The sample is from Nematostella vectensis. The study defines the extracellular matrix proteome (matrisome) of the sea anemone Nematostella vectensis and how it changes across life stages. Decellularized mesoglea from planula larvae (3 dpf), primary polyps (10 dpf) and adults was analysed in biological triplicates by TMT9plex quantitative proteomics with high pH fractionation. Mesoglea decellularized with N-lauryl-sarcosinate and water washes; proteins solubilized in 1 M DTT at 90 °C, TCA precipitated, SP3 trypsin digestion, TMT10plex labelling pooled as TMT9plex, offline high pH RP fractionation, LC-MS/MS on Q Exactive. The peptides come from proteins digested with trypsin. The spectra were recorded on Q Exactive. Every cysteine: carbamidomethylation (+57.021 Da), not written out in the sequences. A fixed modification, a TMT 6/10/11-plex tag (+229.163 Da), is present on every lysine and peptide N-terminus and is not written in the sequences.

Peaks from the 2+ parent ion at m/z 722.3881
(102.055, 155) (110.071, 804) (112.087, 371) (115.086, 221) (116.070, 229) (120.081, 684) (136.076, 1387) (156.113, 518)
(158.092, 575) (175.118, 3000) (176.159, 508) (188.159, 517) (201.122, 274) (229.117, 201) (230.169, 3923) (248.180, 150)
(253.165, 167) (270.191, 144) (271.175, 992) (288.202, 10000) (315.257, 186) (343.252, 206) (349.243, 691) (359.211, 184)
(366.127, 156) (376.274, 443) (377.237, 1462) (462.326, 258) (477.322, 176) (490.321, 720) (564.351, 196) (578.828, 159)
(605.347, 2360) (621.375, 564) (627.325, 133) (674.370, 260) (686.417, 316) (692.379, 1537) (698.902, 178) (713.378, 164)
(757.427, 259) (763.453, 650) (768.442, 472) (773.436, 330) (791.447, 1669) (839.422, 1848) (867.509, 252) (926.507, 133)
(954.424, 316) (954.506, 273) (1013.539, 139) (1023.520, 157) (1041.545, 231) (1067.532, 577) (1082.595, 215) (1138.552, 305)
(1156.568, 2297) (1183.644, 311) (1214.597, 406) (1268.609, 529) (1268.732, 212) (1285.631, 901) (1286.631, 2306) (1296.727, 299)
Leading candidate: FLDSVYSDLR
Chance of being right: 99%
Modifications: only the fixed ones | Theoretical neutral mass: 1442.7608 Da | Error: +0.6 ppm | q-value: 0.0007 | Protein's organism: Nematostella vectensis | Measured neutral mass: 1442.762 Da | Residues whose order the peaks leave open: none
Peak assignments: 112.087 is imm. R-NH3; 120.081 is imm. F; 136.076 is imm. Y; 158.092 is y1-NH3; 175.118 is y1; 201.122 is internal LD-CO; 229.117 is internal LD; 230.169 is intact tag; 270.191 is y2-H2O; 271.175 is y2-NH3; 288.202 is y2; 349.243 is a1; 366.127 is internal YSD; 377.237 is b1; 462.326 is a2; 490.321 is b2; 605.347 is b3; 674.370 is b4-H2O; 692.379 is b4; 713.378 is prec-H2O 2+; 763.453 is a5; 773.436 is b5-H2O; 791.447 is b5; 839.422 is y7; 954.506 is b6; 1041.545 is b7; 1067.532 is y9; 1138.552 is b8-H2O; 1156.568 is b8